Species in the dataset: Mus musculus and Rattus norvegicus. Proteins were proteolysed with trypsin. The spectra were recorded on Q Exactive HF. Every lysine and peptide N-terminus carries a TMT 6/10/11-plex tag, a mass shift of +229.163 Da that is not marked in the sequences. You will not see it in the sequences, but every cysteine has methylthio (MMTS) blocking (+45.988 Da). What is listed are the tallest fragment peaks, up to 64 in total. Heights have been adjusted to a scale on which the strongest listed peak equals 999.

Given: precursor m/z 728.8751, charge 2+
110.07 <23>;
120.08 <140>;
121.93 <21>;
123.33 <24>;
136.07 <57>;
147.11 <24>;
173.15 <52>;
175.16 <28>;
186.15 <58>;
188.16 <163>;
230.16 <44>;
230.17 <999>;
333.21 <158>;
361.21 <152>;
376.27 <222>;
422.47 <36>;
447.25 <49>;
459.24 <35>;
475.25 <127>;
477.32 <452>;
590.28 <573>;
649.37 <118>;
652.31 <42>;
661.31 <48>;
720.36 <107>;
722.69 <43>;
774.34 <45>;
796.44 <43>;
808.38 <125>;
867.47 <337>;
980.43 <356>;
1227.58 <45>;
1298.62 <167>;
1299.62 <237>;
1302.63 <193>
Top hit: MNDAFGDTK
Match confidence: 99%
Theoretical neutral mass: 1455.7434 Da
Precursor error: -5.3 ppm
Intensity explained: 75%
Stretches of unproven order: G6-D7
Fragment ions: 230.17 is whole tag, 590.28 is b3, 477.32 is y2, 980.43 is b7, 867.47 is y6, 376.27 is y1, 333.21 is a1, 361.21 is b1, 120.08 is F immonium, 475.25 is b2, 808.38 is b5, 649.37 is y4, 720.36 is precursor-NH3 2+, 447.25 is a2, 661.31 is b4, 796.44 is y5